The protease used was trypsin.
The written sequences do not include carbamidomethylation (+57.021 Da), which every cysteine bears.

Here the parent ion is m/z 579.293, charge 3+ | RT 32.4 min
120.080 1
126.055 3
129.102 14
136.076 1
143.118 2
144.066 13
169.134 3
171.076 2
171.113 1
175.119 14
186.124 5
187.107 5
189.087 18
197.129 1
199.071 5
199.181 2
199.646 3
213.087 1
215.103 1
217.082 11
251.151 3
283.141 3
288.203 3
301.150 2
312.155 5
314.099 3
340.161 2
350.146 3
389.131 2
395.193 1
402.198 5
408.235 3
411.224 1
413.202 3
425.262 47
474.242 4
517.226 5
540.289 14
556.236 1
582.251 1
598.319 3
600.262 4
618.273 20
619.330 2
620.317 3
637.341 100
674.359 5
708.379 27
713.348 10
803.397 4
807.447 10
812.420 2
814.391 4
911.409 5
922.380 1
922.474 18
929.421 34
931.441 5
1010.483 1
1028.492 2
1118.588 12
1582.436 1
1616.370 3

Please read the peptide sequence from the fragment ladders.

The uncharged mass of the precursor at m/z 579.293 (3+) is 1734.857 Da.

y series read C-terminus first; origin at water plus a proton (19.018):
y1 175.119: +156.101 = R
y2 288.203: +113.084 = L/I
y3 425.262: +137.059 = H
y4 540.289: +115.027 = D
y5 637.341: +97.052 = P
y6 708.379: +71.038 = A
y7 807.447: +99.068 = V
y8 922.474: +115.027 = D
y10 1118.588: +196.114 = perhaps P + V (order unknown)
Gap between the last y ion and the whole peptide (MH+): 617.28 = residues left unassigned

b-ion series, N-terminus onward, starting at 1.007 (a proton):
b2 217.082: +216.075 = perhaps D + T, or E + S (order unknown)
b4 389.131: +172.049 = perhaps D + G (order unknown)
b5 517.226: +128.095 = K
b6 618.273: +101.047 = T
b8 814.391: +196.118 = perhaps P + V (order unknown)
b9 929.421: +115.030 = D
b10 1028.492: +99.071 = V

That gives <gap 216.075><gap 172.049>KT<gap 196.118>DVAPDHLR; these steps do not settle the rest. Any L could be I.

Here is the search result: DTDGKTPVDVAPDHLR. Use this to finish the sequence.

216.075 = DT (calculated 216.075)
172.049 = DG (calculated 172.048)
196.118 = PV (calculated 196.121)
Peptide mass: 1734.854 Da (calculated).

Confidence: 99%
Marked peaks: 637.341 -> y5, 425.262 -> y3, 929.421 -> b9, 708.379 -> y6, 618.273 -> b6, 189.087 -> a2, 922.474 -> y8, 175.119 -> y1, 540.289 -> y4, 1118.588 -> y10, 217.082 -> b2, 807.447 -> y7, 517.226 -> b5, 186.124 -> internal GK, 402.198 -> internal TDGK, 187.107 -> internal VD-CO, 199.071 -> b2-H2O, 312.155 -> internal PVD, 911.409 -> b9-H2O, 600.262 -> b6-H2O, 814.391 -> b8, 314.099 -> b3-H2O, 413.202 -> internal TPVD, 350.146 -> internal PDH, 408.235 -> y3-NH3, 288.203 -> y2, 620.317 -> y5-NH3, 169.134 -> internal PV-CO, 251.151 -> internal HL, 301.150 -> internal DGK, 1028.492 -> b10, 143.118 -> internal VA-CO, 619.330 -> y5-H2O, 389.131 -> b4, 171.113 -> internal VA, 1010.483 -> b10-H2O, 213.087 -> internal PD, 215.103 -> internal VD, 411.224 -> internal PVDV, 197.129 -> internal PV